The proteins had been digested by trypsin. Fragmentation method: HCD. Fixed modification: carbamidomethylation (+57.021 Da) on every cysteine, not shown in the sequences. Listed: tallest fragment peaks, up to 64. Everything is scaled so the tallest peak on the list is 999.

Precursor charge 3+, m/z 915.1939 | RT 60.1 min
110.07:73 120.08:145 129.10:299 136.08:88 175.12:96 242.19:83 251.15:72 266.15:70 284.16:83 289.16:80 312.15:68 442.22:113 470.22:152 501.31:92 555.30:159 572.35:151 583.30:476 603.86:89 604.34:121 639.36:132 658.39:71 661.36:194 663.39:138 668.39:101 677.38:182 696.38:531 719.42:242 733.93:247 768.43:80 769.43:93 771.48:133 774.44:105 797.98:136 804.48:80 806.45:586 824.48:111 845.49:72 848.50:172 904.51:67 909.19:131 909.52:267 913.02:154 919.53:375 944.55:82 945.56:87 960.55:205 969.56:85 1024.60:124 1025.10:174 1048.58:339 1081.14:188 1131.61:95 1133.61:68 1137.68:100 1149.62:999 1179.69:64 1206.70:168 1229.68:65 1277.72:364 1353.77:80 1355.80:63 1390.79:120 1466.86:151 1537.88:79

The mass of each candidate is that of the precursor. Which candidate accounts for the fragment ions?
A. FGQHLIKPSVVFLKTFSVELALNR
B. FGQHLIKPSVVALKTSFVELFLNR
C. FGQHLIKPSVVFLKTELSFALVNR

Choose C, FGQHLIKPSVVFLKTELSFALVNR. Ion types: b and y; matched: 25 for A, 21 for B and 32 for C.

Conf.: 99%
Fragment ions:
110.07 → H immonium
120.08 → F immonium
175.12 → y1
242.19 → internal IK
251.15 → internal HL
266.15 → internal PSV-H2O
284.16 → internal PSV
289.16 → y2
442.22 → a4
470.22 → b4
501.31 → y4
555.30 → a5
572.35 → y5
583.30 → b5
603.86 → b11 2+
639.36 → y11 2+
668.39 → b12-H2O 2+
677.38 → b12 2+
696.38 → b6
719.42 → y6
733.93 → b13 2+
769.43 → y13 2+
797.98 → b14 2+
804.48 → y21 3+
806.45 → y7
824.48 → b7
848.50 → b15 2+
904.51 → b8-NH3
909.19 → p-H2O 3+
909.52 → p-NH3 3+
913.02 → b16 2+
919.53 → y8
960.55 → y17 2+
969.56 → b17 2+
1024.60 → y18 2+
1025.10 → y18 2+ isotope
1048.58 → y9
1081.14 → y19 2+
1131.61 → y10-H2O
1137.68 → y20 2+
1149.62 → y10
1206.70 → b11
1277.72 → y11
1353.77 → b12
1390.79 → y12
1466.86 → b13
1537.88 → y13